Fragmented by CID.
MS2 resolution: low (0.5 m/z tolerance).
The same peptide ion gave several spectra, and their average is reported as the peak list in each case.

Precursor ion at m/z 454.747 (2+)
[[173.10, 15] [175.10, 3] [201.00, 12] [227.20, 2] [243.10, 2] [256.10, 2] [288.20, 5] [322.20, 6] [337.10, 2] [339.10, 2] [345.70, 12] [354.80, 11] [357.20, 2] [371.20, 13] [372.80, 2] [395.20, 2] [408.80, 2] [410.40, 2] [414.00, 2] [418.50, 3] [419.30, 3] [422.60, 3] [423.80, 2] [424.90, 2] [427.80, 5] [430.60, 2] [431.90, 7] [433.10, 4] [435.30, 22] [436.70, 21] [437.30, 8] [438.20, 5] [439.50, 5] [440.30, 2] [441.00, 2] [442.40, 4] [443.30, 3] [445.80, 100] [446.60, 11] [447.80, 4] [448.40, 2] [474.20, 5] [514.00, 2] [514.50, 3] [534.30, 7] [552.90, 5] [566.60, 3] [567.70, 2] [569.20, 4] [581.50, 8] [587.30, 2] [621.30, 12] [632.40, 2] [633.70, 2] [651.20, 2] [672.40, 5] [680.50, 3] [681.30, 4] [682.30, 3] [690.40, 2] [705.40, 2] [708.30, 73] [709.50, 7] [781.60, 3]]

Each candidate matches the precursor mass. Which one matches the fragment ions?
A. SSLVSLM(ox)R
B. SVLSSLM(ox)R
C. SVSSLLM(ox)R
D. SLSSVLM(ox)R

D, that is, SLSSVLM(ox)R. Tally of matched b and y ions: 7 for A, 5 for B, 5 for C and 11 for D.

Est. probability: 0.99
Peak assignments:
445.80	p-H2O 2+
708.30	y6
435.30	y3
173.10	a2
201.00	b2
345.70	y6-H2O 2+
621.30	y5
354.80	y6 2+
534.30	y4
322.20	y2
474.20	b5
288.20	b3
175.10	y1
690.40	y6-H2O
357.20	b4-H2O
587.30	b6